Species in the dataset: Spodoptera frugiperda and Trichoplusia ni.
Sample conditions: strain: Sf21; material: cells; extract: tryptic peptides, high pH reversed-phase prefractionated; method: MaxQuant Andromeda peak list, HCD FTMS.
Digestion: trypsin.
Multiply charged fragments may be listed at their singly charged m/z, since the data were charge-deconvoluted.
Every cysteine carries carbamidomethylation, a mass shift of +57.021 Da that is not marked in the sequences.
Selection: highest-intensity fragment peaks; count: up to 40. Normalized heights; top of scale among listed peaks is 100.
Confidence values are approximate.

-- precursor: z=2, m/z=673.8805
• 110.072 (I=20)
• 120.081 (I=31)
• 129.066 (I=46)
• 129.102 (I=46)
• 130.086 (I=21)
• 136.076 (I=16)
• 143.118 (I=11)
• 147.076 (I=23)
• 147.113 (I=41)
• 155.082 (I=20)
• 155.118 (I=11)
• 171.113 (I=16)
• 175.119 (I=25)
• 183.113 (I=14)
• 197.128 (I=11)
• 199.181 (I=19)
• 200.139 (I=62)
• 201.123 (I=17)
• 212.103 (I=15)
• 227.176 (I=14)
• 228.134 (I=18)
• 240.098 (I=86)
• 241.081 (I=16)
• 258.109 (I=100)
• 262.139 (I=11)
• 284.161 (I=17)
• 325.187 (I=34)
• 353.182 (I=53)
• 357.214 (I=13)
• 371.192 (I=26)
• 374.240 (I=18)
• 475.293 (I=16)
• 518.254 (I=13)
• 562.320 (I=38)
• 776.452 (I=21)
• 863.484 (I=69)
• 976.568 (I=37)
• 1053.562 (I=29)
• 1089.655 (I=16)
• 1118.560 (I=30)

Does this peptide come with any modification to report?
None to report.

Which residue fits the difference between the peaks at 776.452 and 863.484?
The step is 87.032; serine (S) has residue mass 87.032 and matches it.

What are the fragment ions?
mz,ion
147.113,y1 +K
374.240,y3 +NL
475.293,y4 +T
562.320,y5 +S
776.452,y7 +TI
863.484,y8 +S
976.568,y9 +I
1089.655,y10 +I
258.109,b2 +EQ
371.192,b3 +I
129.102,y1-H2O
130.086,y1-NH3
357.214,y3-NH3
240.098,b2-H2O
241.081,b2-NH3
353.182,b3-H2O
183.113,int(IS-H2O)
199.181,int(II-CO)
200.139,int(NL-CO)
201.123,int(IS)
227.176,int(II)
228.134,int(NL)

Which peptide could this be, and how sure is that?
EQIISTISTNLK, 99%

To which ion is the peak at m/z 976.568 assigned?
The ion at m/z 976.568 is y9, corresponding to the last 9 residues (ISTISTNLK), charge 1+.

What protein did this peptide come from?
CCR4-NOT transcription complex subunit 1 (LOC118264049, A0A9R0EGU2, Spodoptera frugiperda), residues 1449 to 1460 (not unique: other genes encoding it, 2).

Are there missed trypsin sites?
Zero missed sites.

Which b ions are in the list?
b2 and b3.